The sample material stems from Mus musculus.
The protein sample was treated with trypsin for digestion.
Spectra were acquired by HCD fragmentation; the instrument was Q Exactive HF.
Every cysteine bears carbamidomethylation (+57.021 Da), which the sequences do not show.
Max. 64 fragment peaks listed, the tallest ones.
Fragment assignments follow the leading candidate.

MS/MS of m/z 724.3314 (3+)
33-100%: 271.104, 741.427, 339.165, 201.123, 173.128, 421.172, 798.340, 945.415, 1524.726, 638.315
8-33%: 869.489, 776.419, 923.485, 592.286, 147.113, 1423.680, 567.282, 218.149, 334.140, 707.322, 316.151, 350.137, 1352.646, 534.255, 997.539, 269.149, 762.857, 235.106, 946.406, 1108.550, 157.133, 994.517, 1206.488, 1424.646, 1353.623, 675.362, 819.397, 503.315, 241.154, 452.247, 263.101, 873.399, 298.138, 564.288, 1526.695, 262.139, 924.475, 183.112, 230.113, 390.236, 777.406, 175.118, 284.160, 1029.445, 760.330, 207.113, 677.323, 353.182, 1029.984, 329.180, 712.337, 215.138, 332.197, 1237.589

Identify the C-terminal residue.
It is lysine (K).

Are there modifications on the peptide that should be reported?
The answer is yes: oxidation on M11.

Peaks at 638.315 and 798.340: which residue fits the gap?
The observed gap, 160.025, agrees with the residue mass of cysteine (C) with carbamidomethylation, 160.031.

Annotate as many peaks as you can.
147.11 y1, 218.15 y2, 567.28 y5, 638.32 y6, 798.34 y7, 945.42 y8, 1206.49 y10, 1029.45 y18++, 201.12 b2, 329.18 y3-H2O, 183.11 b2-H2O, 284.16 b3-H2O, 173.13 a2, 350.14 internal GYE, 421.17 internal AGYE

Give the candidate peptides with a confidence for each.
LSTSFSITQNM(ox)FCAGYEAK (prob. 99%)